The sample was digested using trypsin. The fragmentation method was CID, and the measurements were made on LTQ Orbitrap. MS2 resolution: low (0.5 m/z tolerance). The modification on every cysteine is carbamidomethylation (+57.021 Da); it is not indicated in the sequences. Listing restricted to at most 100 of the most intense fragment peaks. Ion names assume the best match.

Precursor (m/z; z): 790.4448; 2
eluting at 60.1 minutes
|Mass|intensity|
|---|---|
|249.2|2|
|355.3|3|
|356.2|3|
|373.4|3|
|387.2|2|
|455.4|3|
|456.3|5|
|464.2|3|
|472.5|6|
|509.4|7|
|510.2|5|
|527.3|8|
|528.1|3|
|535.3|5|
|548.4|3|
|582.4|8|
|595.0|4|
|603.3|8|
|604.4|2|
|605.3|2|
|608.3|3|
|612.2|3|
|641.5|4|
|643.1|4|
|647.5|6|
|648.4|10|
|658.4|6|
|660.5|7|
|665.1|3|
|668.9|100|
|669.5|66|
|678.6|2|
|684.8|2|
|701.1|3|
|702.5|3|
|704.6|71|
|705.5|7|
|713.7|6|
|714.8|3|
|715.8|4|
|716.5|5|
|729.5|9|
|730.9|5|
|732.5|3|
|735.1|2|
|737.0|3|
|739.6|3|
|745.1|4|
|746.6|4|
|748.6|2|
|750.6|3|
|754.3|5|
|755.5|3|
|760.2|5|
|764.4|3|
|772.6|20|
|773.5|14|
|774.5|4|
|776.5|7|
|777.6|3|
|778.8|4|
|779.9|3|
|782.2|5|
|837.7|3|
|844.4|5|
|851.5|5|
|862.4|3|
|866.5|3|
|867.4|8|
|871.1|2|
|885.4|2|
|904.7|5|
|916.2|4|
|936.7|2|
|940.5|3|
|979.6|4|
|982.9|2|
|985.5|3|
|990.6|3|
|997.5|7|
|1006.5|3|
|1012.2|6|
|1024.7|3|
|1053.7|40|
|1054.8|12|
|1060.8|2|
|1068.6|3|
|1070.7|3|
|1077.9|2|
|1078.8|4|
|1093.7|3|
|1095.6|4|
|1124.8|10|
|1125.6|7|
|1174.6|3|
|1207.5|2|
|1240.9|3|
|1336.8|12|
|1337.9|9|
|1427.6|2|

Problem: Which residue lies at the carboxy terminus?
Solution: Lysine [K].

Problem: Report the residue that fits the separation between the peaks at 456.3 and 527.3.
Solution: Difference 71.0, in line with alanine (A) (residue mass 71.0).

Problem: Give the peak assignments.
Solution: 373.4 -> y3 +LLK; 472.5 -> y4 +V; 658.4 -> y5 +W; 729.5 -> y6 +A; 1053.7 -> y9 +PNI; 1124.8 -> y10 +A; 1336.8 -> y12 +PD; 668.9 -> y12++; 704.6 -> y13++ +A; 456.3 -> b5; 527.3 -> b6 +A; 851.5 -> b9 +PNI; 355.3 -> y3-H2O; 455.4 -> y4-NH3; 641.5 -> y5-NH3; 509.4 -> b6-H2O; 528.1 -> b6 M+1; 1054.8 -> y9 M+1; 1337.9 -> y12 M+1

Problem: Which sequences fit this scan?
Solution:
#1 ATAPDAPNIAWVLLK: almost certain

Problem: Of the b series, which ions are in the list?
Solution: b5, b6 and b9.

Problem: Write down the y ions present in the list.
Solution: y3, y4, y5, y6, y9, y10, y12 and y13.

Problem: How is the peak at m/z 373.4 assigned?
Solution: Ion: y3. m/z: 373.4. Corresponds to the last 3 residues (LLK), charge 1+.

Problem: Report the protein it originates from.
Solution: Exported protein, putative (ACA1_207480, L8H0M4), residues 117 to 131.